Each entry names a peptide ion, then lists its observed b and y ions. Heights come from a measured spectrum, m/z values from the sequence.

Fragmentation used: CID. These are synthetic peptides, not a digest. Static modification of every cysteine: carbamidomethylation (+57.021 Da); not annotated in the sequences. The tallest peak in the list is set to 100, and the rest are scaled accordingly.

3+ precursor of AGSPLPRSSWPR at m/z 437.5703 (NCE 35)
(129.07,6%) (b2+)
(175.12,2%) (y1+)
(216.10,29%) (b3+)
(272.17,4%) (y2+)
(273.15,1%) (y4++)
(313.15,2%) (b4+)
(340.20,2%) (b7++)
(383.71,31%) (b8++)
(394.71,67%) (y6++)
(426.23,22%) (b5+)
(427.23,4%) (b9++)
(443.24,59%) (y7++)
(458.25,4%) (y3+)
(499.78,37%) (y8++)
(520.27,4%) (b10++)
(523.29,3%) (b6+)
(545.28,2%) (y4+)
(548.31,100%) (y9++)
(568.80,1%) (b11++)
(591.82,30%) (y10++)
(620.33,9%) (y11++)
(632.32,2%) (y5+)
(679.39,1%) (b7+)
(788.42,1%) (y6+)
(1039.53,1%) (b10+)

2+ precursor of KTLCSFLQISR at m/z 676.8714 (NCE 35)
(230.15,5%) (b2+)
(262.15,14%) (y2+)
(295.65,1%) (b5++)
(343.23,5%) (b3+)
(369.19,1%) (b6++)
(375.24,18%) (y3+)
(382.23,1%) (y6++)
(489.76,1%) (b8++)
(503.26,32%) (b4+)
(503.29,32%) (y4+)
(505.76,8%) (y8++)
(546.30,4%) (b9++)
(562.30,3%) (y9++)
(589.82,1%) (b10++)
(590.30,6%) (b5+)
(612.82,6%) (y10++)
(616.38,33%) (y5+)
(737.37,7%) (b6+)
(763.45,31%) (y6+)
(850.45,75%) (b7+)
(850.48,75%) (y7+)
(978.51,13%) (b8+)
(1010.51,75%) (y8+)
(1091.59,10%) (b9+)
(1123.59,72%) (y9+)
(1178.62,7%) (b10+)
(1224.64,100%) (y10+)

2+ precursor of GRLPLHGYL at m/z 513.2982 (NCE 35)
(214.13,3%) (b2+)
(245.13,1%) (y4++)
(269.18,1%) (b5++)
(295.17,6%) (y2+)
(327.21,4%) (b3+)
(337.71,24%) (b6++)
(350.19,1%) (y6++)
(352.19,12%) (y3+)
(366.22,69%) (b7++)
(424.27,2%) (b4+)
(447.75,100%) (b8++)
(484.79,1%) (y8++)
(489.25,12%) (y4+)
(537.35,23%) (b5+)
(602.33,1%) (y5+)
(674.41,35%) (b6+)
(699.38,4%) (y6+)
(731.43,9%) (b7+)
(812.47,2%) (y7+)
(894.49,1%) (b8+)
(968.57,1%) (y8+)

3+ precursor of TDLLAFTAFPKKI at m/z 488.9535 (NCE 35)
(217.08,16%) (b2+)
(243.18,1%) (y4++)
(260.20,2%) (y2+)
(316.71,3%) (y5++)
(330.17,13%) (b3+)
(352.23,1%) (y6++)
(388.29,1%) (y3+)
(402.75,3%) (y7++)
(443.25,7%) (b4+)
(476.29,10%) (y8++)
(511.81,55%) (y9++)
(514.29,2%) (b5+)
(568.35,50%) (y10++)
(603.33,1%) (b11++)
(624.89,100%) (y11++)
(632.41,2%) (y5+)
(661.36,1%) (b6+)
(667.38,3%) (b12++)
(682.40,20%) (y12++)
(703.45,1%) (y6+)
(762.40,1%) (b7+)
(804.50,1%) (y7+)
(833.44,1%) (b8+)
(951.57,1%) (y8+)
(980.51,1%) (b9+)
(1022.60,1%) (y9+)

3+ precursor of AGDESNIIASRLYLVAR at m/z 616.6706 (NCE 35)
(175.12,1%) (y1+)
(244.09,7%) (b3+)
(246.16,2%) (y2+)
(311.19,2%) (y5++)
(345.22,7%) (y3+)
(367.73,1%) (y6++)
(373.14,7%) (b4+)
(445.78,9%) (y7++)
(458.31,16%) (y4+)
(460.17,5%) (b5+)
(489.30,22%) (y8++)
(524.82,44%) (y9++)
(557.78,20%) (b11++)
(574.21,18%) (b6+)
(581.36,100%) (y10++)
(621.37,6%) (y5+)
(637.90,26%) (y11++)
(687.29,12%) (b7+)
(694.92,40%) (y12++)
(695.85,21%) (b13++)
(734.46,9%) (y6+)
(738.44,99%) (y13++)
(752.39,7%) (b14++)
(800.38,8%) (b8+)
(801.93,5%) (b15++)
(802.96,47%) (y14++)
(837.45,4%) (b16++)
(860.47,57%) (y15++)
(871.42,6%) (b9+)
(888.98,30%) (y16++)
(890.56,1%) (y7+)
(958.45,2%) (b10+)
(977.59,1%) (y8+)
(1048.63,1%) (y9+)
(1114.55,1%) (b11+)
(1227.63,1%) (b12+)
(1388.84,1%) (y12+)
(1390.70,1%) (b13+)

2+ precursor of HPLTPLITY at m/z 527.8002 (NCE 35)
(182.08,20%) (y1+)
(235.12,1%) (b2+)
(283.13,70%) (y2+)
(330.20,1%) (b6++)
(348.20,1%) (b3+)
(386.74,4%) (b7++)
(396.21,4%) (y3+)
(437.26,60%) (b8++)
(449.25,5%) (b4+)
(546.30,1%) (b5+)
(606.35,7%) (y5+)
(659.39,7%) (b6+)
(707.40,1%) (y6+)
(772.47,100%) (b7+)
(820.48,1%) (y7+)
(873.52,37%) (b8+)

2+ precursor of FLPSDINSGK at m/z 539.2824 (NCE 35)
(204.13,1%) (y2+)
(261.16,20%) (b2+)
(291.17,1%) (y3+)
(317.16,1%) (y6++)
(358.21,1%) (b3+)
(405.21,1%) (y4+)
(409.21,100%) (y8++)
(445.24,1%) (b4+)
(465.75,1%) (y9++)
(518.29,1%) (y5+)
(560.27,1%) (b5+)
(633.32,1%) (y6+)
(673.36,1%) (b6+)
(720.35,2%) (y7+)
(787.40,1%) (b7+)
(817.41,63%) (y8+)
(874.43,1%) (b8+)
(930.49,1%) (y9+)
(931.45,1%) (b9+)

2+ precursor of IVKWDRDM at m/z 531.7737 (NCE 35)
(150.06,1%) (y1+)
(213.16,7%) (b2+)
(264.17,1%) (b4++)
(265.09,1%) (y2+)
(341.25,3%) (b3+)
(399.73,4%) (b6++)
(421.19,30%) (y3+)
(425.70,100%) (y6++)
(457.25,34%) (b7++)
(527.33,2%) (b4+)
(536.21,4%) (y4+)
(642.36,5%) (b5+)
(722.29,82%) (y5+)
(798.46,1%) (b6+)
(850.39,38%) (y6+)
(913.49,2%) (b7+)
(949.46,2%) (y7+)

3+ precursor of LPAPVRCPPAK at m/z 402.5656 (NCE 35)
(147.11,2%) (y1+)
(158.10,1%) (y3++)
(211.14,12%) (b2+)
(218.15,1%) (y2+)
(282.18,4%) (b3+)
(286.65,1%) (y5++)
(315.20,1%) (y3+)
(317.71,1%) (b6++)
(364.70,3%) (y6++)
(397.72,1%) (b7++)
(412.26,1%) (y4+)
(414.23,1%) (y7++)
(446.25,1%) (b8++)
(494.77,1%) (b9++)
(498.28,100%) (y9++)
(530.29,12%) (b10++)
(572.29,1%) (y5+)
(634.40,1%) (b6+)
(728.39,1%) (y6+)
(794.43,1%) (b7+)
(891.49,1%) (b8+)
(924.51,1%) (y8+)
(995.55,1%) (y9+)